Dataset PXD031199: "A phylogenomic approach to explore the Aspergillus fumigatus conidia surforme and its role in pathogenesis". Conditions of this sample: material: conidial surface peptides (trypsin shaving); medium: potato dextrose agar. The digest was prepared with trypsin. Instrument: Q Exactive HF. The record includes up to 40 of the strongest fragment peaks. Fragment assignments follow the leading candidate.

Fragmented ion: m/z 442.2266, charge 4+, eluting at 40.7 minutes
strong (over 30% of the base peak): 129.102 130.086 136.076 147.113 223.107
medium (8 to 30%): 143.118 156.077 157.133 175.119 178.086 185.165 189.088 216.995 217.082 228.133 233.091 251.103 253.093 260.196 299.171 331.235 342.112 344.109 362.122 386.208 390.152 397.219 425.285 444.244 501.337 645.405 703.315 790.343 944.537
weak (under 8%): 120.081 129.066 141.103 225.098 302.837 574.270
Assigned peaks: y1 +K (147.113), y2 +L (260.196), y3 +A (331.235), y5 +GI (501.337), b2 +YS (251.103), y1-H2O (129.102), y1-NH3 (130.086), b2-H2O (233.091), a2 (223.107), internal-SE-CO (189.088), internal-SE (217.082), internal-HD-CO (225.098), internal-GGI (228.133), internal-HD (253.093), internal-GGIA (299.171), internal-HHD (390.152), Imm-Y (136.076)
Candidate: YSEALHHDPASGGIALK, fairly high
Modified residues: none | Chemical formula: C78H120N22O25 | Calculated monoisotopic mass: 1764.8795 Da | Backbone bonds with an ion: 5 of 16 | Precursor neutral mass: 1764.877 Da | Peptide ends: one end was not made by the enzyme | Order not fixed by the main ion series: Y1-S2, E3-G12, G13-I14